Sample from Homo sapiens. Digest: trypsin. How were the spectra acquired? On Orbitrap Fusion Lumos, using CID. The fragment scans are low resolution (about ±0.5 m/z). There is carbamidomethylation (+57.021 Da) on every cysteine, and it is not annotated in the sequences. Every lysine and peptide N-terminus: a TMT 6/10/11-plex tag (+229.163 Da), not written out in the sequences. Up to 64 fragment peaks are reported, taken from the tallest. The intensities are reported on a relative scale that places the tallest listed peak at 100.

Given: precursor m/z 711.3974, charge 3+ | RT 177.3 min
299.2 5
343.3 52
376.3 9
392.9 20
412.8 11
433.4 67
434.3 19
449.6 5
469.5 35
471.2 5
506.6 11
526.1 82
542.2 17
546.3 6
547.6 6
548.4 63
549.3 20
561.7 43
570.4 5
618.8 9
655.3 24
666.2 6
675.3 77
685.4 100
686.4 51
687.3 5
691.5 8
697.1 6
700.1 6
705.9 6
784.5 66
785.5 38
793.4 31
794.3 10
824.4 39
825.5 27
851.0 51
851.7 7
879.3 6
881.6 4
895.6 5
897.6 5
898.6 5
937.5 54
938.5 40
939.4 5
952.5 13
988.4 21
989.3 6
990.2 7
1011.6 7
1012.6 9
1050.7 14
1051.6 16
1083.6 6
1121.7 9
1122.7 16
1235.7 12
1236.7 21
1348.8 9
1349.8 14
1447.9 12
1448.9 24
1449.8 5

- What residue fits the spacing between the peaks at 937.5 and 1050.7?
  It works out to 113.2, which fits leucine or isoleucine (L/I) (residue mass 113.1).

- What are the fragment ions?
  343.3,y4(2+)
376.3,y1
392.9,y5(2+)
412.8,b5(2+)
433.4,y2
434.3,y2 13C
449.6,y6(2+)
469.5,b6(2+) or y11-H2O(3+)
506.6,y7(2+)
526.1,b7(2+)
542.2,y8(2+)
546.3,b3
548.4,y3
549.3,y3 13C
561.7,b8(2+)
618.8,b9(2+)
655.3,y10(2+)
675.3,b10(2+)
685.4,y4
686.4,y4 13C
691.5,b4-H2O
784.5,y5
785.5,y5 13C
793.4,b12(2+)
824.4,b5
897.6,y6
937.5,b6
938.5,b6 13C
1011.6,y7
1050.7,b7
1121.7,b8
1235.7,b9
1348.8,b10
1447.9,b11

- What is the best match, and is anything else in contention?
  NTTYDLIANIVHDGK
Probability correct: 99%

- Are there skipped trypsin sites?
  No missed sites.

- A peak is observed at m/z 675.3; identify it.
  The ion at m/z 675.3 is b10(2+), corresponding to the first 10 residues (NTTYDLIANI), charge 2+.

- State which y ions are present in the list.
  y1, y2, y3, y4, y5, y6, y7, y8 and y10.